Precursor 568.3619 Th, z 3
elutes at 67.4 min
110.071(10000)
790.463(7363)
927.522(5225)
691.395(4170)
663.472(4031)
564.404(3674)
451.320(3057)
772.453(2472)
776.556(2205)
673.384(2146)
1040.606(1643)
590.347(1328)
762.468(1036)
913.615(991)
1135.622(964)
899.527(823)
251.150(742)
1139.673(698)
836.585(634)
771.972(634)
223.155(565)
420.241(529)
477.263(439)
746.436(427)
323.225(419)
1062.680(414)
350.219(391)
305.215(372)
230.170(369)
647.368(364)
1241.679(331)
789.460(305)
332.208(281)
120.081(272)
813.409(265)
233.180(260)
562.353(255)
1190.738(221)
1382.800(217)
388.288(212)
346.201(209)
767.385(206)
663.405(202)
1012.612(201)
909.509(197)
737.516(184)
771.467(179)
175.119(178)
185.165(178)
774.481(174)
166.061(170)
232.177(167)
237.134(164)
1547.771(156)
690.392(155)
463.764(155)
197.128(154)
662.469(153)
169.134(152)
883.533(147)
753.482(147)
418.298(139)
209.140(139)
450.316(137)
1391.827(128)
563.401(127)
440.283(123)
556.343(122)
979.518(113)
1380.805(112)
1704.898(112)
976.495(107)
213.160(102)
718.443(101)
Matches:
* (tmtpro)-DGLTVHLVIK(tmtpro), 0.99
Calculated monoisotopic mass: 1702.0638 Da
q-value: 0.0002
Neutral mass: 1702.064 Da
Fragment annotation:
Imm-H	110.071
int LV-CO	185.165
int VH-CO	209.140
int LV	213.160
int HL-CO	223.155
int VH	237.134
int HL	251.150
whole tag	305.215
int VHL	350.219
b1	420.241
y1	451.320
b2	477.263
parent-H2O(3+)	562.353
y2	564.404
b3	590.347
y3	663.472
b4-H2O	673.384
b4	691.395
a5	762.468
b5-H2O	772.453
y4	776.556
b5	790.463
a6	899.527
b6-H2O	909.509
y5	913.615
b6	927.522
a7	1012.612
b7	1040.606
b8	1139.673

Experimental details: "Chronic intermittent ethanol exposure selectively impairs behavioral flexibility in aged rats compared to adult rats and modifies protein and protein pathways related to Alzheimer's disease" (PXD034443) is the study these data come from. The sample was prepared from Rattus norvegicus. Sample conditions: material: hippocampus; time: aged (70 weeks old at start); tmt mix: ethanol gavage and water gavage rats; fraction: 12. Proteolysis was carried out with trypsin. The instrument in this experiment was Q Exactive HF.